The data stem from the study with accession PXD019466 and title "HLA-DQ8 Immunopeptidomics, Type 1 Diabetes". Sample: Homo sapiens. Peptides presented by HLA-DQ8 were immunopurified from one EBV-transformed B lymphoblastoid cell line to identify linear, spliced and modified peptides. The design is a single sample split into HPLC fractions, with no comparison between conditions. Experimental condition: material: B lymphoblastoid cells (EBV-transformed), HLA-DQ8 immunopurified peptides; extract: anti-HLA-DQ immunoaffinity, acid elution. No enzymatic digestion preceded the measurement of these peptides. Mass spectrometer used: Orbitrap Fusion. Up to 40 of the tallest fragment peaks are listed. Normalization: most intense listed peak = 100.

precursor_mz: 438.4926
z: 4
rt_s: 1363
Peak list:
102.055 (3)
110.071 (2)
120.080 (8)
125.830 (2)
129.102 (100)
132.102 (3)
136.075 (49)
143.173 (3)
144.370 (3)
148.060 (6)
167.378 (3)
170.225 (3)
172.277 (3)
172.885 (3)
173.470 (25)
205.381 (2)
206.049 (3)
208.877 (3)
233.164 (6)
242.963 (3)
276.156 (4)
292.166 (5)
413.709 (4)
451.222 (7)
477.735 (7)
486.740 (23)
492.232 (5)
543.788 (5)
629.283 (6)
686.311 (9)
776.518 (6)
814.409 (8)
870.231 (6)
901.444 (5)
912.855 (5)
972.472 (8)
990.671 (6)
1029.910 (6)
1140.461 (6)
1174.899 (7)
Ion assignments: 148.06 y1 +E, 276.16 y2 +K, 492.23 y4 +SE, 629.28 y5 +H, 686.31 y6 +G, 814.41 y7 +K, 901.44 y8 +S, 451.22 y8++, 972.47 y9 +A, 486.74 y9++, 292.17 b2 +YK, 477.74 y9-H2O++, 102.06 imm E, 110.07 imm H, 120.08 imm F, 136.08 imm Y
Best candidate: YKVKFLASKGHSEKE, 98%
Molecular formula: C80H127N21O23
Precursor mass error: -0.0 ppm
Explained intensity: 42%
Bond coverage: 9 of 14
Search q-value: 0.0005
Protein: 45 kDa calcium-binding protein (SDF4, Q9BRK5)
Protein positions: 162-176
Organism: Homo sapiens
Observed mass: 1749.941 Da